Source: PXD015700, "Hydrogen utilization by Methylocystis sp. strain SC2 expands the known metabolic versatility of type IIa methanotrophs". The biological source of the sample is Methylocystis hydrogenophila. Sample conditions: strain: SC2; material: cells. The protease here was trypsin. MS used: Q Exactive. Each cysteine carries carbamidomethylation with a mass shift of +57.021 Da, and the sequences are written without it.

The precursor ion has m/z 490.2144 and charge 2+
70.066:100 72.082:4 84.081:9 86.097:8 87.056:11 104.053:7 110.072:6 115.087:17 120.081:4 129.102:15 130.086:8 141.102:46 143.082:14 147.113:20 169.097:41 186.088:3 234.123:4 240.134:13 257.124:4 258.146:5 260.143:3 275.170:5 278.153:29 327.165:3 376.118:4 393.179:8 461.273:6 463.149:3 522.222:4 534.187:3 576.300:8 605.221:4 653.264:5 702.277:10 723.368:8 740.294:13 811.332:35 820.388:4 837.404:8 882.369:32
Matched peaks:
y1: 147.113
y2: 278.153
y3: 393.179
y4: 522.222
y5: 653.264
y6: 740.294
y7: 811.332
y8: 882.369
b2: 169.097
b3: 240.134
b4: 327.165
b7: 702.277
y1-H2O: 129.102
y1-NH3: 130.086
y2-H2O: 260.143
a2: 141.102
internal-AA-CO: 115.087
internal-AA: 143.082
internal-MED: 376.118
internal-SMED: 463.149
P immonium: 70.066
K-NH3 immonium: 84.081
M immonium: 104.053
Sequences that fit:
- PAASMEDMK | 99%
PTMs: none
Molecular formula: C39H66N10O15S2
Precursor error: -0.8 ppm
Intensity explained: 82%
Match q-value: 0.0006
Order taken from the database: none